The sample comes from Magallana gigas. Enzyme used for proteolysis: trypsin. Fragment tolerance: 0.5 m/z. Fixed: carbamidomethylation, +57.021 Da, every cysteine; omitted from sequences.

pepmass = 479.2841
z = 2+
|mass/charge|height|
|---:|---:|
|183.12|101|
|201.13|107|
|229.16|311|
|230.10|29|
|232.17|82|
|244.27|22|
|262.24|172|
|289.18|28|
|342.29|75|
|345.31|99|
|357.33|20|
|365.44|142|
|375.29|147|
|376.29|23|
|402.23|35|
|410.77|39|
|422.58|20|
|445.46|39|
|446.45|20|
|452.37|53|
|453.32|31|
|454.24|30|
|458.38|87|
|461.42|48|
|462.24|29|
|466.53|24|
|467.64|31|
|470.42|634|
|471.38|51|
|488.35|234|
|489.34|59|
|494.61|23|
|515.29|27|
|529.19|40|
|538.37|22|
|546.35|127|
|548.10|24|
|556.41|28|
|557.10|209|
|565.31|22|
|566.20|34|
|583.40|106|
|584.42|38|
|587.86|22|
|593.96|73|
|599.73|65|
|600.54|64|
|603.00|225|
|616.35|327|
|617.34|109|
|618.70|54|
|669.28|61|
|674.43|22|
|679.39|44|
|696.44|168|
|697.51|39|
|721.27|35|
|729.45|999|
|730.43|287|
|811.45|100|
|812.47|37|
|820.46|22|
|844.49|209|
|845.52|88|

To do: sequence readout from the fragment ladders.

The precursor ion (m/z 479.2841, charge 2+) has a neutral mass of 956.554 Da.

Here is the y series, read from the C-terminus and starting from water plus a proton (19.018):
y2 262.24: +243.22 = a gap that could be D + K/Q, or E + N, or G + W, or R + S
y3 375.29: +113.05 = L/I
y4 488.35: +113.06 = L/I
y5 616.35: +128.00 = K/Q
y6 729.45: +113.10 = L/I
y7 844.49: +115.04 = D
From the final y ion to the whole peptide (MH+): 113.07 = L/I

b series from the N-terminal end, starting value H+ (1.007):
b2 229.16: +228.15 = a gap that could be D + L/I, or E + V, or M + P, or N + N
b3 342.29: +113.13 = L/I
b5 583.40: +241.11 = a gap that could be K/Q + L/I
b6 696.44: +113.04 = L/I
b7 811.45: +115.01 = D
From the final b ion to the full peptide (MH+, water subtracted): 128.10 = K/Q

Result: LDLQILDK, 956.554 Da (calculated). Telling L from I or K from Q takes more than these masses.

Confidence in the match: 0.99
Ion assignments: a2 201.13; b2 229.16; y2 262.24; b3 342.29; y3-H2O 357.33; y6++ 365.44; y3 375.29; y3 isotope 376.29; b4-H2O 452.37; precursor-H2O++ 470.42; y4 488.35; y4 isotope 489.34; b5-H2O 565.31; b5 583.40; b5 isotope 584.42; y5 616.35; y5 isotope 617.34; b6-NH3 679.39; b6 696.44; b6 isotope 697.51; y6 729.45; y6 isotope 730.43; b7 811.45; b7 isotope 812.47; y7 844.49; y7 isotope 845.52